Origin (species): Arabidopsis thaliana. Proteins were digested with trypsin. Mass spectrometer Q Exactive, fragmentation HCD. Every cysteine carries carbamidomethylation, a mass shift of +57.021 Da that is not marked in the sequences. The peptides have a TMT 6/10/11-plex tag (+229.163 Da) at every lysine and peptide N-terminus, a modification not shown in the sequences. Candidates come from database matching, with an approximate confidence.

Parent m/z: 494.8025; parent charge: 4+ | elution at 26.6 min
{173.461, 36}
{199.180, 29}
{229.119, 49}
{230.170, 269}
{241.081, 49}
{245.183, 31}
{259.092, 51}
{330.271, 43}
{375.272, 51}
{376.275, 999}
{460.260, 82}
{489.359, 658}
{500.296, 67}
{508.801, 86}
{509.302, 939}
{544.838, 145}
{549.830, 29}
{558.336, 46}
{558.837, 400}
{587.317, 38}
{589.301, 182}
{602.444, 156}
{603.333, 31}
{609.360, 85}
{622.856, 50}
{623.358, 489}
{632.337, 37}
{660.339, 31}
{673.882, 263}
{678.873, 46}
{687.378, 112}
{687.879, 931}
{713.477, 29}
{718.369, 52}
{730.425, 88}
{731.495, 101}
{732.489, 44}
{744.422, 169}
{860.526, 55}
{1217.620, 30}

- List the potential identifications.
  #1 TEEAKVEELIK	99%

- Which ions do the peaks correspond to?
  229.119,int(VE)
230.170,intact tag
241.081,int(EE-H2O)
245.183,y2^2
259.092,int(EE)
376.275,y1
460.260,b2
489.359,y2
500.296,b5-H2O^2
509.302,b5^2
549.830,b6-H2O^2
558.837,b6^2
589.301,b3
602.444,y3
623.358,b7^2
660.339,b4
678.873,b8-H2O^2
687.879,b8^2
713.477,y4-H2O
744.422,b9^2
860.526,y5

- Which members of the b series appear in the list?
  b2, b3, b4, b5, b6, b7, b8 and b9.

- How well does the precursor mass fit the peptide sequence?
  From the calculated m/z, 494.8025, an error of -0.1 ppm follows.

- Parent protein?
  T-complex protein 1 subunit theta (CCT8, Q94K05), residues 274 to 284.

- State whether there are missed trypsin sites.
  Total missed: 1 (after K5).